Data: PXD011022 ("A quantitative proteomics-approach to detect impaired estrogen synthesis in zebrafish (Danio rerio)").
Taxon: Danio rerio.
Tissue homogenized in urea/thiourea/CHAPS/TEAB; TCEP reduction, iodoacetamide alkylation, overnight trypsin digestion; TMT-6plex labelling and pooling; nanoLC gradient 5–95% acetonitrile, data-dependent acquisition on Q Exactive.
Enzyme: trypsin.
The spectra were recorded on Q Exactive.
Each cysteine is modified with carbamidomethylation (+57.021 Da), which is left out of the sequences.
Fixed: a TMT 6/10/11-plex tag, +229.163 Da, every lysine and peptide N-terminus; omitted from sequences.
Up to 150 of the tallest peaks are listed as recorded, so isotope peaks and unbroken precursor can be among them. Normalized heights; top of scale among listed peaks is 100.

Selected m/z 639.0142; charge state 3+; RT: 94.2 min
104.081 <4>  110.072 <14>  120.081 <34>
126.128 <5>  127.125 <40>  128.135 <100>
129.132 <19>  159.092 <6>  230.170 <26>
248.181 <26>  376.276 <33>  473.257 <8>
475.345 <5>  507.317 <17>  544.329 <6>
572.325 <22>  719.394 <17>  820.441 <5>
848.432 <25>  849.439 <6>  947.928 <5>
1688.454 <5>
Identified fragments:
y1	376.276
y2	507.317
b3	473.257
b4	572.325
b5	719.394
b6	848.432
a4	544.329
a6	820.441
imm. F	120.081
intact tag	230.170
reporter	126.128
reporter	127.125
reporter	128.135
reporter	129.132
b6 isotope	849.439
Sequence: EGGVFELATFQMK [firm]
Molecular formula: C82[13C]8H141N17[15N]2O24S; Mass error: -6.2 ppm; Share of listed intensity explained: 85%; Backbone bonds with an ion: 6 of 12; From protein: Nipsnap homolog 3A (C. elegans) (nipsnap3a, F1QWR0); Organism: Danio rerio